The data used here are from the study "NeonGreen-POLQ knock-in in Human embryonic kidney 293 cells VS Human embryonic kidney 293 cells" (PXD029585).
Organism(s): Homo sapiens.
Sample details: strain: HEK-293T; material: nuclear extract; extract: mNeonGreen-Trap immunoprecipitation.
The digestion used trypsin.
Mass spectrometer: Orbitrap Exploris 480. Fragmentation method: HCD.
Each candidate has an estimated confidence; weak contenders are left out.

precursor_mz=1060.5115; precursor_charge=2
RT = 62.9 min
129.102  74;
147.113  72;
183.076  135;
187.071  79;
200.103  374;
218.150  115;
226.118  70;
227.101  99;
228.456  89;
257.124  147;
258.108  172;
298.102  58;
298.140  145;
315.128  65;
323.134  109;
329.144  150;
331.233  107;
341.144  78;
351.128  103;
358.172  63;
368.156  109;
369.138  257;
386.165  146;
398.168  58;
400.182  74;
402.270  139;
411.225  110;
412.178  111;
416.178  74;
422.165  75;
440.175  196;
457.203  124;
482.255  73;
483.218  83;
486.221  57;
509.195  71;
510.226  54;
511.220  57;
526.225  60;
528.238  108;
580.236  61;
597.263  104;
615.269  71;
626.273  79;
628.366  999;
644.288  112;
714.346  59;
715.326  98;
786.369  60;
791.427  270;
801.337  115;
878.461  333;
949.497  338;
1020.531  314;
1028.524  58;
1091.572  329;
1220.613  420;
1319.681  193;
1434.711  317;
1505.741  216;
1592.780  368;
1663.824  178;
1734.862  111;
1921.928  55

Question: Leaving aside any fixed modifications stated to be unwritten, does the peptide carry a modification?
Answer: No, nothing to report.

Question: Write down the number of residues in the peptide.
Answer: The peptide is 22 residues long.

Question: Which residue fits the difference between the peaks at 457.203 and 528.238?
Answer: The residue mass of alanine (A) is 71.037, which matches the gap of 71.035.

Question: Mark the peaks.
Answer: 147.11 [y1+]; 218.15 [y2+]; 331.23 [y3+]; 402.27 [y4+]; 628.37 [y6+]; 791.43 [y7+]; 878.46 [y8+]; 949.50 [y9+]; 1020.53 [y10+]; 1091.57 [y11+]; 1220.61 [y12+]; 1319.68 [y13+]; 1434.71 [y14+]; 1505.74 [y15+]; 1592.78 [y16+]; 1663.82 [y17+]; 1734.86 [y18+]; 200.10 [b2+]; 257.12 [b3+]; 386.17 [b4+]; 457.20 [b5+]; 528.24 [b6+]; 615.27 [b7+]; 801.34 [b9+]; 129.10 [y1-H2O+]; 183.08 [b2-NH3+]; 368.16 [b4-H2O+]; 369.14 [b4-NH3+]; 440.18 [b5-NH3+]; 510.23 [b6-H2O+]; 511.22 [b6-NH3+]; 597.26 [b7-H2O+]; 358.17 [a4+]; 187.07 [internal GE]; 227.10 [internal PE]; 258.11 [internal GEA]; 298.14 [internal PEA]; 315.13 [internal QGE]; 329.14 [internal GEAA]; 411.23 [internal PEAL]

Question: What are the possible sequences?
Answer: AQGEAASADVEAAASYPEALAK
P(correct): 99%

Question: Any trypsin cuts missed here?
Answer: No site was missed.

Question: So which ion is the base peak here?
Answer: m/z 628.366 is y6+: the last 6 residues (PEALAK), charge 1+.